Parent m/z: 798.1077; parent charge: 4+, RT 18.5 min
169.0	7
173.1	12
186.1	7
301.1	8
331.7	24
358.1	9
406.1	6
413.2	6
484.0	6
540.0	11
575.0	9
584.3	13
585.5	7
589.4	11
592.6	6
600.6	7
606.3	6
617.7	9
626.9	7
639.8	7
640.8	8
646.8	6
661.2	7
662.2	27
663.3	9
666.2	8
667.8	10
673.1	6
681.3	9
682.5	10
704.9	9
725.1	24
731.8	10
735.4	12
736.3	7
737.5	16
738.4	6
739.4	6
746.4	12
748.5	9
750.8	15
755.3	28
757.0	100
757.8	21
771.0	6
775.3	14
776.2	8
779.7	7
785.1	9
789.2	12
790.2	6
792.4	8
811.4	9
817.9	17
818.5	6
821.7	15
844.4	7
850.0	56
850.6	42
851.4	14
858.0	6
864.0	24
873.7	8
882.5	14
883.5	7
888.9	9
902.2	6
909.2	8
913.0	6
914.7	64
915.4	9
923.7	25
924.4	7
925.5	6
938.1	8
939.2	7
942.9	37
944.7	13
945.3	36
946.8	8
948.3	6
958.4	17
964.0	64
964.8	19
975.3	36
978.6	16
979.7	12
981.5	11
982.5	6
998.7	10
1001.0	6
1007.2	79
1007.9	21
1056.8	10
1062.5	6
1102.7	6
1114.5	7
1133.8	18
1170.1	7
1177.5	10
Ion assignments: 662.2 -> y6, 331.7 -> y6++, 775.3 -> y7, 945.3 -> y9, 757.0 -> y15++, 821.7 -> y16++, 850.0 -> y17++, 914.7 -> y18++, 978.6 -> y19++, 1007.2 -> y20++, 1056.8 -> y21++, 704.9 -> y21+++, 1133.8 -> y23++, 964.0 -> y29+++, 173.1 -> b2, 301.1 -> b3, 358.1 -> b4, 981.5 -> b10, 540.0 -> b11++, 1177.5 -> b12, 589.4 -> b12++, 617.7 -> b13++, 746.4 -> b15++, 584.3 -> b6-H2O, 663.3 -> y6 M+1, 776.2 -> y7 M+1, 982.5 -> b10 M+1
Hits:
  GDQGPM[Oxidation]GHQGPVGQEGEPGRP[Oxidation]GSP[Oxidation]GLP[Oxidation]GM[Oxidation]P[Oxidation]GR | 0.40
  GDQGP[Oxidation]MGHQGPVGQEGEPGRP[Oxidation]GSP[Oxidation]GLP[Oxidation]GM[Oxidation]P[Oxidation]GR | 0.15
  GDQGP[Oxidation]MGHQGPVGQEGEP[Oxidation]GRPGSP[Oxidation]GLP[Oxidation]GM[Oxidation]P[Oxidation]GR | 0.15
Observed mass: 3188.402 Da

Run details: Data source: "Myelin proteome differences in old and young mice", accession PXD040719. The origin of the sample is Mus musculus. Sample conditions: strain: C57BL/6J; material: sciatic nerve myelin fraction (pooled nerves); extract: myelin isolated by sucrose gradient ultracentrifugation. Digested with trypsin. Spectra were recorded on Orbitrap Fusion Lumos using HCD fragmentation. Fragment tolerance: 0.5 m/z.